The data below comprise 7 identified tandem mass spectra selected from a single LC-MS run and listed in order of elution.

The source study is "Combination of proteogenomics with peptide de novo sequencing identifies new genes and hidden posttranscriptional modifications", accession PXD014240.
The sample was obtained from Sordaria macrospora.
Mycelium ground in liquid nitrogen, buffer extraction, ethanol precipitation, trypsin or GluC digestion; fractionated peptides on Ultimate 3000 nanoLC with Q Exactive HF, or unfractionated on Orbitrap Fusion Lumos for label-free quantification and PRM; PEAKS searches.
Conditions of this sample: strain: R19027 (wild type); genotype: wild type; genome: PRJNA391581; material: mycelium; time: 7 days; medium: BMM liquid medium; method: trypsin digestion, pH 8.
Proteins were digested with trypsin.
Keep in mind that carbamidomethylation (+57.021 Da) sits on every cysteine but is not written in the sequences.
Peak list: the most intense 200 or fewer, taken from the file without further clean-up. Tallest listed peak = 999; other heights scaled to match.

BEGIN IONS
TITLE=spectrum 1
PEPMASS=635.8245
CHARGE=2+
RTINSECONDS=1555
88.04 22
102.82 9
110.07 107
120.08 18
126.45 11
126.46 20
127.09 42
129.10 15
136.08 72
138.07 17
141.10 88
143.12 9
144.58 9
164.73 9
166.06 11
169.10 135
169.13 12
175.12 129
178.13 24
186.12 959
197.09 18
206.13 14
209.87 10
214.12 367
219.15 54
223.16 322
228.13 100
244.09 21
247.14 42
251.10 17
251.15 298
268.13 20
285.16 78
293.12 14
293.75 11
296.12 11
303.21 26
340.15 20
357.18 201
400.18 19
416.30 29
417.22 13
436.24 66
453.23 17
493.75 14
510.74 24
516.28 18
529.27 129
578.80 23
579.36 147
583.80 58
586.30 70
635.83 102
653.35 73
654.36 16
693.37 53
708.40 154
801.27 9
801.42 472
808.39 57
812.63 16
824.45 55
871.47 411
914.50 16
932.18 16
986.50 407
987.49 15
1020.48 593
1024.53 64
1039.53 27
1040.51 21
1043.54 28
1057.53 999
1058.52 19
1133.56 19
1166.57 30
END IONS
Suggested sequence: NVADYEYLKR
P(correct): 0.99
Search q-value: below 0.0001
Order not shown by the fragments: none
Matched peaks: 175.12 [y1]; 303.21 [y2]; 416.30 [y3]; 579.36 [y4]; 708.40 [y5]; 871.47 [y6]; 436.24 [y6(2+)]; 986.50 [y7]; 493.75 [y7(2+)]; 1057.53 [y8]; 529.27 [y8(2+)]; 578.80 [y9(2+)]; 214.12 [b2]; 285.16 [b3]; 400.18 [b4]; 1040.51 [y8-NH3]; 197.09 [b2-NH3]; 268.13 [b3-NH3]; 186.12 [a2]; 293.12 [internal-YE]; 88.04 [immonium D]; 136.08 [immonium Y]

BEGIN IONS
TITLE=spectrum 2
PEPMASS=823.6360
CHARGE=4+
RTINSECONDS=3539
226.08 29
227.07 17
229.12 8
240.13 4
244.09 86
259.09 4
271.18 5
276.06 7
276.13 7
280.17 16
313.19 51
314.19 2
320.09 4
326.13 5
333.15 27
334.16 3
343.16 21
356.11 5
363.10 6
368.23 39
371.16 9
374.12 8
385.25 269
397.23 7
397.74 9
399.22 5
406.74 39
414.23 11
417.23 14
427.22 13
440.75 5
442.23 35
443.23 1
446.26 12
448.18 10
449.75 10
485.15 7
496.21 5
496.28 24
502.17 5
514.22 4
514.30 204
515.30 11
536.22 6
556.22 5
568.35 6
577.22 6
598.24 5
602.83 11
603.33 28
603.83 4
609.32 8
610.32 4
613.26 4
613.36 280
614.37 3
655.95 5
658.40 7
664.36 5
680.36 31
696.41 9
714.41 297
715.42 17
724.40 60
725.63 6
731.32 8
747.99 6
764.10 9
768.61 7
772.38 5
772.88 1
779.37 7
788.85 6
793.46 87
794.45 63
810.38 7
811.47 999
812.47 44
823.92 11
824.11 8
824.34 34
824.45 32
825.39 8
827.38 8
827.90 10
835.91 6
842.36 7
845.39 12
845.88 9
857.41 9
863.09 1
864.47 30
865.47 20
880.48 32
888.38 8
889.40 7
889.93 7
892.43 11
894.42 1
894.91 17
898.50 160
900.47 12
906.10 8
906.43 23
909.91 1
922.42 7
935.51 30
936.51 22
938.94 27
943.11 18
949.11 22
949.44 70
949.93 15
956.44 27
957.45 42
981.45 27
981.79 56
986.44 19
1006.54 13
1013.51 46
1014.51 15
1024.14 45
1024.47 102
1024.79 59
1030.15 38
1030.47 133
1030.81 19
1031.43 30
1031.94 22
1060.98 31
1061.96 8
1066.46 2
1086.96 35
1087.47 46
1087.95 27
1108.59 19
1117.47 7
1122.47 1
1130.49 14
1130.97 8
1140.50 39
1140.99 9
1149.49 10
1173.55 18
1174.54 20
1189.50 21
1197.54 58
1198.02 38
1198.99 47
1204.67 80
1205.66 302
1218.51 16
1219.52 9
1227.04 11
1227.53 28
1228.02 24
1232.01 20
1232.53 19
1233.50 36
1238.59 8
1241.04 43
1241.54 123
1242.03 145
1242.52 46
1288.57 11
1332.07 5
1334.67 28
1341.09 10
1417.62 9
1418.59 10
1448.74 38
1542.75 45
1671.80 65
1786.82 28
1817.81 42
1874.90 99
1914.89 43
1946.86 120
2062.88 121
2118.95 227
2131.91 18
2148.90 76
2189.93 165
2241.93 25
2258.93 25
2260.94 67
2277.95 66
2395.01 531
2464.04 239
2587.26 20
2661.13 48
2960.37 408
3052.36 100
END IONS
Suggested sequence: GFQDEELFISRPRPSDEDCDSPTVEPLR
P(correct): 0.90
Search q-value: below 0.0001
Order not shown by the fragments: G1-Q3, E6-D16, P26-R28
Matched peaks: 385.25 [y3]; 514.30 [y4]; 613.36 [y5]; 714.41 [y6]; 811.47 [y7]; 898.50 [y8]; 449.75 [y8(2+)]; 1013.51 [y9]; 1173.55 [y10]; 1288.57 [y11]; 1417.62 [y12]; 333.15 [b3]; 448.18 [b4]; 577.22 [b5]; 1874.90 [b16]; 2118.95 [b18]; 1197.54 [b20(2+)]; 1241.04 [b21(2+)]; 271.18 [y2-NH3]; 368.23 [y3-NH3]; 496.28 [y4-H2O]; 696.41 [y6-H2O]; 793.46 [y7-H2O]; 794.45 [y7-NH3]; 397.23 [y7-H2O(2+)]; 880.48 [y8-H2O]; 440.75 [y8-H2O(2+)]; 1149.49 [b10-NH3]; 2464.04 [b21-NH3]; 1232.01 [b21-H2O(2+)]; 1232.53 [b21-NH3(2+)]; 2661.13 [b23-H2O]; 229.12 [internal-VE]; 244.09 [internal-QD]; 259.09 [internal-EE]; 276.06 [internal-DC]; 276.13 [internal-FQ]; 363.10 [internal-CDS]; 427.22 [internal-PTVE]; 334.16 [b3 13C]; 515.30 [y4 13C]; 614.37 [y5 13C]; 715.42 [y6 13C]; 812.47 [y7 13C]; 1014.51 [y9 13C]; 1241.54 [b21(2+) 13C]

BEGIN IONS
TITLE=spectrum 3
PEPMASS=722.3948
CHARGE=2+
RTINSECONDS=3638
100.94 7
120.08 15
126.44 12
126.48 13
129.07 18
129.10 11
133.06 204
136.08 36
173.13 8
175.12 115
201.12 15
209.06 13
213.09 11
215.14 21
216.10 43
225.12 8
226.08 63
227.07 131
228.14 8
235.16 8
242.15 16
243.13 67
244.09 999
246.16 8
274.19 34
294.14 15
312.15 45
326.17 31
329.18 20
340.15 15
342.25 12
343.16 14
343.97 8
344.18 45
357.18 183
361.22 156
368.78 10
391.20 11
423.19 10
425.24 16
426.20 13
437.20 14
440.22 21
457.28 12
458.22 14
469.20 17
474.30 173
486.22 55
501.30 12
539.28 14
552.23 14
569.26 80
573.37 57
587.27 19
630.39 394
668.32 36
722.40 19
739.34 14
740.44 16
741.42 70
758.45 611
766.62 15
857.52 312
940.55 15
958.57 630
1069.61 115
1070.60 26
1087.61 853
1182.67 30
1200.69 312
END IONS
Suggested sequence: DQIETVQGVLSVR
P(correct): 0.99
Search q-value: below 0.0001
Order not shown by the fragments: D1-Q2
Matched peaks: 175.12 [y1]; 274.19 [y2]; 361.22 [y3]; 474.30 [y4]; 573.37 [y5]; 630.39 [y6]; 758.45 [y7]; 857.52 [y8]; 958.57 [y9]; 1087.61 [y10]; 1200.69 [y11]; 244.09 [b2]; 357.18 [b3]; 486.22 [b4]; 587.27 [b5]; 457.28 [y4-NH3]; 740.44 [y7-H2O]; 741.42 [y7-NH3]; 1069.61 [y10-H2O]; 226.08 [b2-H2O]; 227.07 [b2-NH3]; 340.15 [b3-NH3]; 469.20 [b4-NH3]; 569.26 [b5-H2O]; 668.32 [b6-H2O]; 216.10 [a2]; 329.18 [a3]; 458.22 [a4]; 722.40 [parent(2+)]; 173.13 [internal-TV-CO]; 201.12 [internal-TV]; 215.14 [internal-IE-CO]; 225.12 [internal-IE-H2O]; 228.14 [internal-VQ]; 242.15 [internal-QI]; 243.13 [internal-IE]; 326.17 [internal-IET-H2O]; 344.18 [internal-IET]

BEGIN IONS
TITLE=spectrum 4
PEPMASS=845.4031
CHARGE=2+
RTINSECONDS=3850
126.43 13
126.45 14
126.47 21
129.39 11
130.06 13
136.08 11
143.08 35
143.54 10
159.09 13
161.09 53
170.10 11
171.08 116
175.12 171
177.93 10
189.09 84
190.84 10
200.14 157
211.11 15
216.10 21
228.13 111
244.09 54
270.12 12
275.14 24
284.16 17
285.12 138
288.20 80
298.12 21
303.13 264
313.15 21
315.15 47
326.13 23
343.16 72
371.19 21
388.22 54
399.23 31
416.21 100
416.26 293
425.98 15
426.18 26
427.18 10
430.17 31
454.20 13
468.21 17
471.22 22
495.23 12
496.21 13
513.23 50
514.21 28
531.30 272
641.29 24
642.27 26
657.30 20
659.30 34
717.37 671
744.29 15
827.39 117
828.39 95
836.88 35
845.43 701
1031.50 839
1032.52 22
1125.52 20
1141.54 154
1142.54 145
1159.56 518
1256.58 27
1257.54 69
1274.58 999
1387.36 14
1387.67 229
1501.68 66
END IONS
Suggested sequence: STNLDQWQWDQLR
P(correct): 0.99
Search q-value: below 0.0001
Order not shown by the fragments: S1-T2, W7-Q8, W9-D10
Matched peaks: 175.12 [y1]; 288.20 [y2]; 416.26 [y3]; 717.37 [y5]; 1031.50 [y7]; 1159.56 [y8]; 1274.58 [y9]; 1387.67 [y10]; 189.09 [b2]; 303.13 [b3]; 416.21 [b4]; 659.30 [b6]; 399.23 [y3-NH3]; 1141.54 [y8-H2O]; 1256.58 [y9-H2O]; 171.08 [b2-H2O]; 285.12 [b3-H2O]; 513.23 [b5-H2O]; 514.21 [b5-NH3]; 641.29 [b6-H2O]; 642.27 [b6-NH3]; 161.09 [a2]; 275.14 [a3]; 388.22 [a4]; 836.88 [parent-NH3(2+)]; 200.14 [internal-NL-CO]; 216.10 [internal-TN]; 228.13 [internal-NL]; 244.09 [internal-DQ]; 315.15 [internal-QW]; 343.16 [internal-NLD]; 430.17 [internal-DQW]; 471.22 [internal-NLDQ]; 159.09 [immonium W]; 1142.54 [y8-H2O 13C]

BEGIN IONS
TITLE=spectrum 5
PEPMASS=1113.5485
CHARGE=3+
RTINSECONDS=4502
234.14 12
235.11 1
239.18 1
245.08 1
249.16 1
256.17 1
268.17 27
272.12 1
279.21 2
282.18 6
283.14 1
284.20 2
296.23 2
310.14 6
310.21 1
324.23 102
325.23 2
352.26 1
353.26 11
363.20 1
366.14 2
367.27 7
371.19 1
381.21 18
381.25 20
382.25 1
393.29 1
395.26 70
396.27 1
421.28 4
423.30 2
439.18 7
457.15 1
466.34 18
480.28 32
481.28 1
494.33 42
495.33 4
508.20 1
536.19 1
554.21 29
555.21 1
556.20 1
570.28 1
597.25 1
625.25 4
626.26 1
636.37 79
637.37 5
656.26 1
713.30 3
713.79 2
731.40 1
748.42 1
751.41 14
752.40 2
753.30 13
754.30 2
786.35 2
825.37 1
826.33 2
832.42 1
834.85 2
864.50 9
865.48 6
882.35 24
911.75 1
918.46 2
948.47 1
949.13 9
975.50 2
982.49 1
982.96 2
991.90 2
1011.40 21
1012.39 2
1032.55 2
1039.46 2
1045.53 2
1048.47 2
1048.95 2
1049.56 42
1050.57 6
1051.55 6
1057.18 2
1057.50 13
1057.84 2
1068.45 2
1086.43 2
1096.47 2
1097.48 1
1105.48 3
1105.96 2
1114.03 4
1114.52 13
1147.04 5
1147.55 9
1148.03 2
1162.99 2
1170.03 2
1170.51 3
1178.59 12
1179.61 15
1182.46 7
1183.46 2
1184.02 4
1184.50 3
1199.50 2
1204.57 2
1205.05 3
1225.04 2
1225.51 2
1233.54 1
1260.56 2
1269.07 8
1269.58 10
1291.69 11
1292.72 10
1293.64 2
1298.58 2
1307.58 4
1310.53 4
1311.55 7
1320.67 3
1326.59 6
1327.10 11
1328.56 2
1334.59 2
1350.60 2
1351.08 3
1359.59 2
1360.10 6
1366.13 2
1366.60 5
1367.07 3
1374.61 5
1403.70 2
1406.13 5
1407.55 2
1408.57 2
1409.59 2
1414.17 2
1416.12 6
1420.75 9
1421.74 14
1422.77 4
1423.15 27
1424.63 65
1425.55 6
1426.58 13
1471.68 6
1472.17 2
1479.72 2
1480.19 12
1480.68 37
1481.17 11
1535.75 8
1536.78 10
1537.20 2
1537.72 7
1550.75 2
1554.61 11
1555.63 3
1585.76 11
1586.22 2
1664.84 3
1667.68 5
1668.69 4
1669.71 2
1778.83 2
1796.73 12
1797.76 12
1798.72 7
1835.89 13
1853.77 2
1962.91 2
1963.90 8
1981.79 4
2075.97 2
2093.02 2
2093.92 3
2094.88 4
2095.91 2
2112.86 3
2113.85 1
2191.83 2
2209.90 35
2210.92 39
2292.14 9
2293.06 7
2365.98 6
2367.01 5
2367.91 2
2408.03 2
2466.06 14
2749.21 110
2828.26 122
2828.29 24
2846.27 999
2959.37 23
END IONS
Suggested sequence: AVPILPPDEDAQEEGNKDELEGQLDGVVFSK
P(correct): 0.90
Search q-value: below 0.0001
Order not shown by the fragments: A1-P3, P6-E13, E14-N16, D18-E19, G22-D25, G26-V27, F29-K31
Matched peaks: 381.21 [y3]; 480.28 [y4]; 636.37 [y6]; 1049.56 [y10]; 1178.59 [y11]; 1291.69 [y12]; 1535.75 [y14]; 832.42 [y15(2+)]; 982.49 [y18(2+)]; 1423.15 [y26(2+)]; 268.17 [b3]; 381.25 [b4]; 494.33 [b5]; 1479.72 [b28(2+)]; 363.20 [y3-H2O]; 1403.70 [y13-NH3]; 2075.97 [y19-NH3]; 2828.29 [y26-NH3]; 353.26 [a4]; 466.34 [a5]; 382.25 [b4 13C]; 481.28 [y4 13C]; 495.33 [b5 13C]; 637.37 [y6 13C]; 1050.57 [y10 13C]

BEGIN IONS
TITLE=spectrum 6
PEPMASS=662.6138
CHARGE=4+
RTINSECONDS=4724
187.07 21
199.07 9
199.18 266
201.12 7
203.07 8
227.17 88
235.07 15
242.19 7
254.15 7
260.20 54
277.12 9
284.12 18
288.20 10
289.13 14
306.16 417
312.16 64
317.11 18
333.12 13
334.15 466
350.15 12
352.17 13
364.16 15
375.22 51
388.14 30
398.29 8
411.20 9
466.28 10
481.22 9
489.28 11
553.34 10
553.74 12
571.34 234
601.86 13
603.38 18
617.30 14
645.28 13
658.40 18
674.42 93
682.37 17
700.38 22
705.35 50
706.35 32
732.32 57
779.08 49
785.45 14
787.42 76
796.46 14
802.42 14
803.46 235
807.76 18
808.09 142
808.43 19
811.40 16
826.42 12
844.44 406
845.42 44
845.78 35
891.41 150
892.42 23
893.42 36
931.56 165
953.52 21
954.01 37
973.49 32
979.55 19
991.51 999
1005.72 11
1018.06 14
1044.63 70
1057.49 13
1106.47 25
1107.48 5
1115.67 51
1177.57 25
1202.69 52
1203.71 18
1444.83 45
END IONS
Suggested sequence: LLSDNAKENAFELSALKEATTLLR
P(correct): 0.99
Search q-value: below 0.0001
Order not shown by the fragments: S3-K7, E8-A10, T20-L22, L23-R24
Matched peaks: 288.20 [y2]; 603.38 [y5]; 674.42 [y6]; 803.46 [y7]; 931.56 [y8]; 466.28 [y8(2+)]; 1044.63 [y9]; 1115.67 [y10]; 1202.69 [y11]; 601.86 [y11(2+)]; 658.40 [y12(2+)]; 1444.83 [y13]; 796.46 [y14(2+)]; 953.52 [y17(2+)]; 807.76 [y22(3+)]; 227.17 [b2]; 802.42 [b15(2+)]; 787.42 [b22(3+)]; 785.45 [y7-H2O]; 199.18 [a2]; 317.11 [internal-SDN]; 388.14 [internal-SDNA]; 1203.71 [y11 13C]

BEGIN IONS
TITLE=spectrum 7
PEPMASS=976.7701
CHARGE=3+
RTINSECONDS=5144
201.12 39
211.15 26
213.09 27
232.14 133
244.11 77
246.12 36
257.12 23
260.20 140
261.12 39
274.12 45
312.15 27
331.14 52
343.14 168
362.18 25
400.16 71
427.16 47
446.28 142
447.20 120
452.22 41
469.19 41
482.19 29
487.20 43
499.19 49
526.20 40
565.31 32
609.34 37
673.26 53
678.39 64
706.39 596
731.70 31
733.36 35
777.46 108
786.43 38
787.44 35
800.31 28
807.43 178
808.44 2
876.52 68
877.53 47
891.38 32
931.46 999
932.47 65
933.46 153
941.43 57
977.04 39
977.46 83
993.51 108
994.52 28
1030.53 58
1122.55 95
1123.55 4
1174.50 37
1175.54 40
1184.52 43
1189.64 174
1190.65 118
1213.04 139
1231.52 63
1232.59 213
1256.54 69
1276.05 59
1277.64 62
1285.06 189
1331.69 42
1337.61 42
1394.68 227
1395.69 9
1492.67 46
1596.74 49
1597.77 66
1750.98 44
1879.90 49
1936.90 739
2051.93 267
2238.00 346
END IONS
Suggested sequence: SSWGSGEWDGPWSDGSKEWTPYWLK
P(correct): 0.98
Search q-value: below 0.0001
Order not shown by the fragments: S1-E7, P11-W12, S13-D14, G15-K17, L24-K25
Matched peaks: 260.20 [y2]; 446.28 [y3]; 609.34 [y4]; 706.39 [y5]; 807.43 [y6]; 993.51 [y7]; 1122.55 [y8]; 1394.68 [y11]; 1596.74 [y13]; 1879.90 [y15]; 1936.90 [y16]; 2051.93 [y17]; 2238.00 [y18]; 931.46 [y15-H2O(2+)]; 1175.54 [y19-NH3(2+)]; 1276.05 [y22-NH3(2+)]; 343.14 [b3-H2O]; 400.16 [b4-H2O]; 487.20 [b5-H2O]; 673.26 [b7-H2O]; 244.11 [internal-WG]; 246.12 [internal-SW-CO]; 261.12 [internal-PY]; 274.12 [internal-SW]; 331.14 [internal-SWG]; 447.20 [internal-PYW]; 808.44 [y6 13C]; 994.52 [y7 13C]; 1123.55 [y8 13C]; 1395.69 [y11 13C]